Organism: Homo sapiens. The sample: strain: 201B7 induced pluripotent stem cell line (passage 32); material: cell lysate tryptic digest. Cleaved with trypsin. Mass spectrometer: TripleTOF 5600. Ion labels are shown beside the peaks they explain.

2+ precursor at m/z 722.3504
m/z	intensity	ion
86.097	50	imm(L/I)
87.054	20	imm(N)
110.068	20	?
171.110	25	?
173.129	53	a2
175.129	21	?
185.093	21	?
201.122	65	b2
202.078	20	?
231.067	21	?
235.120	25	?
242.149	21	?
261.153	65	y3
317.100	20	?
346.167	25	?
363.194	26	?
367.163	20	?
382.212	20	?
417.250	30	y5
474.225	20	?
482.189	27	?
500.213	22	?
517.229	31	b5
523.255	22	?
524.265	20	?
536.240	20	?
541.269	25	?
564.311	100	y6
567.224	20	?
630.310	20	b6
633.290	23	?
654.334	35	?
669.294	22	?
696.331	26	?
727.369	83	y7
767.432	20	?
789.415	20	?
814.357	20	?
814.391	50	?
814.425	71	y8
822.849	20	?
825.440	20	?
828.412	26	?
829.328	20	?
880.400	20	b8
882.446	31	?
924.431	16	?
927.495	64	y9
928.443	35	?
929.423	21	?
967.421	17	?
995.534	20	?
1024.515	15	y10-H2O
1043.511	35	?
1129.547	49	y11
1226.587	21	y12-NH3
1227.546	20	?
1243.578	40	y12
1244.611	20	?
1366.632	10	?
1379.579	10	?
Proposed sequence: SLNSDISYFGVGGK (prob. 0.99)
Precursor mass error: -12.4 ppm
Share of listed intensity explained: 44%
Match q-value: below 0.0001
Organism: Homo sapiens
Neutral mass: 1442.686 Da
Stretches of unproven order: S1-L2, S4-D5, G10-V11, G12-K14